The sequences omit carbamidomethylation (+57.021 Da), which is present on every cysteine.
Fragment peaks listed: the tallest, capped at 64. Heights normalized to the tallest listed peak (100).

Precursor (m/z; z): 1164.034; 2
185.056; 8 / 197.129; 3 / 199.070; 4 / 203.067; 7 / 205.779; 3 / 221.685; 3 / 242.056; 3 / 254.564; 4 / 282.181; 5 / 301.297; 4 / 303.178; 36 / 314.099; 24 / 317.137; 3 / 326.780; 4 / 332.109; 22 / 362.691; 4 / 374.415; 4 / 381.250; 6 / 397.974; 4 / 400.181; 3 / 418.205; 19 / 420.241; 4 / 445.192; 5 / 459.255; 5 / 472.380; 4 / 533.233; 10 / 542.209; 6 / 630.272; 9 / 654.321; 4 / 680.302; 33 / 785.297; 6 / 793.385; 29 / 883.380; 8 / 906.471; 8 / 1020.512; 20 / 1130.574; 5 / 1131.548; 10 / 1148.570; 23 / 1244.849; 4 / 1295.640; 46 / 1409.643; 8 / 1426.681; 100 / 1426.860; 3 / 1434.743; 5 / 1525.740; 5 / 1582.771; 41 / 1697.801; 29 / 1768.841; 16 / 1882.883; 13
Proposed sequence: DSEINADGVMFQNIIFDDGAR (99%)
Modified residues: none
Elemental formula: C99H151N27O36S
Bond coverage: 17 of 20
Organism: Saccharomyces cerevisiae
Observed mass: 2326.053 Da
Residues the ladder does not order: D1-S2, G19-R21
Ions assigned: 185.056 is b2-18, 203.067 is b2, 303.178 is y3, 314.099 is b3-18, 332.109 is b3, 418.205 is y4, 445.192 is b4, 533.233 is y5, 542.209 is b5-17, 630.272 is b6, 680.302 is y6, 785.297 is b8-17, 793.385 is y7, 883.380 is b9-18, 906.471 is y8, 1020.512 is y9, 1131.548 is y10-17, 1148.570 is y10, 1295.640 is y11, 1409.643 is y12-17, 1426.681 is y12, 1525.740 is y13, 1582.771 is y14, 1697.801 is y15, 1768.841 is y16, 1882.883 is y17

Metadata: The analysed material came from Saccharomyces cerevisiae. Conditions of this sample: material: affinity pull-down eluate. Digestion of the proteins employed trypsin. Data were collected on Orbitrap Fusion Lumos. Peaks come from MaxQuant's processed lists, in which most multiply charged fragments are given as 1+.